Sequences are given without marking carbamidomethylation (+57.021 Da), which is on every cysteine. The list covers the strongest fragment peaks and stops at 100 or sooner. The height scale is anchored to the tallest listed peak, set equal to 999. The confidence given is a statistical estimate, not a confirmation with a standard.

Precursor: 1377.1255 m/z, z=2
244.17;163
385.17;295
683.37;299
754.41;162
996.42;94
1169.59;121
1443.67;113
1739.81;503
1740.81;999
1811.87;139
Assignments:
* 244.17 = y2 +PK
* 683.37 = y7
* 754.41 = y8 +A
* 1169.59 = y13
* 1739.81 = y19
* 996.42 = b11-H2O
* 385.17 = internal EAPS
* 1740.81 = y19 13C
Candidates, best first:
1) ADAEAPSAETAPAEASDSAGAEAPAEAAPK (60%)
2) none of these (40%)
Precursor neutral mass: 2752.236 Da

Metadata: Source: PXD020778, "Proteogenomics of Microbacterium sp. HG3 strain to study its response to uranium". Organism of origin: Microbacterium sp. Enzyme used for proteolysis: trypsin. Run on Q Exactive HF.